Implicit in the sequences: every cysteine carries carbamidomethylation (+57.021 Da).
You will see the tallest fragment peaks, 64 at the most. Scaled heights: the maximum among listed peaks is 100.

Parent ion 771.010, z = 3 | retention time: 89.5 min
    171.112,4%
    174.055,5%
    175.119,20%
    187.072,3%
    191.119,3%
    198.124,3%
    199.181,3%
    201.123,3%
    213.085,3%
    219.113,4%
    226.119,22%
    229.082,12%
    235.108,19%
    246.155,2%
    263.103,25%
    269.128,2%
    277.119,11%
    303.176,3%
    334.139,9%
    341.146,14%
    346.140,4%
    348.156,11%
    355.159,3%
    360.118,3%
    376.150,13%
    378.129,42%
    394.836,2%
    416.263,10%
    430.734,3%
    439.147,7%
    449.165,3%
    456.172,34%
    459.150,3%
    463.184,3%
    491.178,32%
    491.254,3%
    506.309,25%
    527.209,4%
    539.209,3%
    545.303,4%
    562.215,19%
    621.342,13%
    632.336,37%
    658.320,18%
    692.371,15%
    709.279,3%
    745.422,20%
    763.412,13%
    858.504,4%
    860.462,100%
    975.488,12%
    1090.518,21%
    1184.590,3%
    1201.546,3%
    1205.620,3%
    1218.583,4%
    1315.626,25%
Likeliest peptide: [+42.0106]-ADFDAFESAPQDDPAADFLAR, probability 99%
Mods: acetylation on the N-terminus; Theoretical neutral mass: 2310.0077 Da; Source protein: Clathrin light chain (DPMN_021210, A0A9D4NMH8); Protein positions: 2-22; Species: Dreissena polymorpha; Observed mass: 2310.008 Da
Assignments: y8 at 860.46, internal-DFD at 378.13, internal-PQDD at 456.17, b4 at 491.18, y12 at 1315.63, y4 at 506.31, internal-DF at 263.10, internal-PQ at 226.12, y10 at 1090.52, y1 at 175.12, b5 at 562.22, internal-DF-CO at 235.11, y12++ at 658.32, y6 at 692.37, internal-PQD at 341.15, y5 at 621.34, y7 at 763.41, b3 at 376.15, y9 at 975.49, b2 at 229.08, internal-FE at 277.12, a3 at 348.16, internal-FDA at 334.14, y11 at 1218.58, internal-AF at 219.11, y11-NH3 at 1201.55, y8++ at 430.73, b6 at 709.28, internal-AF-CO at 191.12, internal-PQ-CO at 198.12, internal-DFDA at 449.17, internal-DP at 213.09, internal-DPAA at 355.16, a4 at 463.18, internal-DA at 187.07, y2 at 246.16

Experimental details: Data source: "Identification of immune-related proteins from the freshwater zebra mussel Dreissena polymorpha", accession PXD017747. Biological source: Dreissena polymorpha. Enzyme used for proteolysis: trypsin. Instrument for these spectra: Q Exactive HF.